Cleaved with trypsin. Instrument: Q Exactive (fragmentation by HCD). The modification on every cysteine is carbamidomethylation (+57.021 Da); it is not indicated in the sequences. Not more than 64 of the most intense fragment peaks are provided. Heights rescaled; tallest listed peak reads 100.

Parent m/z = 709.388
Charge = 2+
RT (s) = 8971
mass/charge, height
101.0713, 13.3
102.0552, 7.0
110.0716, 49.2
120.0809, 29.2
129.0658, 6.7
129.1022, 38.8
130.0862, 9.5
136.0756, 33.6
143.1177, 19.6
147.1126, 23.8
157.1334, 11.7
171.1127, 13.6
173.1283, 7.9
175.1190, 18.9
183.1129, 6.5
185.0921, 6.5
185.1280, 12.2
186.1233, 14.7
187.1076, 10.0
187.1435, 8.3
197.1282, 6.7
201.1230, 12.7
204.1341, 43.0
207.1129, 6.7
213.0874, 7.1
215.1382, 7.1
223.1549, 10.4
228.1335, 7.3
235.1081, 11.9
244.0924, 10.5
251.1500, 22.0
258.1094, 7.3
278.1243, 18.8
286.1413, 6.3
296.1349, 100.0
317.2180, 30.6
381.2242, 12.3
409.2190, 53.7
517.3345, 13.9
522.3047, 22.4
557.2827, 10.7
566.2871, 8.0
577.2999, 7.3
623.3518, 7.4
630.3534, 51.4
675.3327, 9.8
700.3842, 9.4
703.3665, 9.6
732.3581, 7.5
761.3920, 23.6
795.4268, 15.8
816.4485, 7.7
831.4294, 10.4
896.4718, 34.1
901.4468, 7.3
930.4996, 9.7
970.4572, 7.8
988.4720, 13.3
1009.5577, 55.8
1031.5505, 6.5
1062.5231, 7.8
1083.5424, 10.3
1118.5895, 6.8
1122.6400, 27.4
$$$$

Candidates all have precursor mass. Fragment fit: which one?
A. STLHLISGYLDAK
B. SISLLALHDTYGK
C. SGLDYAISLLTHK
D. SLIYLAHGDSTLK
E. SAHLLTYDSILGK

Candidate E.

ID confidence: 0.99
What each peak is: 110.07 [imm. H], 129.10 [y1-H2O], 130.09 [y1-NH3], 136.08 [imm. Y], 143.12 [int. LG-CO], 147.11 [y1], 171.11 [int. LG], 173.13 [int. SI-CO], 183.11 [int. SI-H2O], 186.12 [y2-H2O], 187.11 [y2-NH3], 187.14 [int. LT-CO], 197.13 [int. LT-H2O], 201.12 [int. SI], 204.13 [y2], 215.14 [int. LT], 223.15 [int. HL-CO], 251.15 [int. HL], 278.12 [b3-H2O], 296.13 [b3], 317.22 [y3], 381.22 [a4], 409.22 [b4], 517.33 [y5], 522.30 [b5], 623.35 [b6], 630.35 [y11^2+], 700.38 [precursor-H2O^2+], 795.43 [y7], 896.47 [y8], 901.45 [b8], 970.46 [b9-H2O], 988.47 [b9], 1009.56 [y9], 1083.54 [b10-H2O], 1122.64 [y10]